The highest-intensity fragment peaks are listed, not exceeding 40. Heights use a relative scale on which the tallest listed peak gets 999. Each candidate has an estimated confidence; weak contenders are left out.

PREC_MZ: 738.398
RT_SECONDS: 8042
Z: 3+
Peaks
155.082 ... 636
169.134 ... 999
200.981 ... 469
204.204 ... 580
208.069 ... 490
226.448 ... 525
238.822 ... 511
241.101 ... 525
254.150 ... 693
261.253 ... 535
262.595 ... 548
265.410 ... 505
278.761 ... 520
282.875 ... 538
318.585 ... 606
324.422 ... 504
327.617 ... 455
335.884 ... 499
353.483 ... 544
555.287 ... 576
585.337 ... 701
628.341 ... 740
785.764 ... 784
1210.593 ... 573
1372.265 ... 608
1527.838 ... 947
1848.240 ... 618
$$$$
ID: GPVAPYTPVFLDGWKPEALR
P(correct): 0.60
Alternative assignments: anything else (prob. 0.40)
Measured neutral mass: 2212.172 Da
Peaks accounted for: 155.082 -> b2; 254.150 -> b3; 585.337 -> y5; 1527.838 -> y13

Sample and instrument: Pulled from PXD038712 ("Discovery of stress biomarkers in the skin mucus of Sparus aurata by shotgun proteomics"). Origin (species): Sparus aurata. Sample details: material: skin mucus; treatment: hypoxia. Protein cleavage by trypsin. The instrument in this experiment was Q Exactive.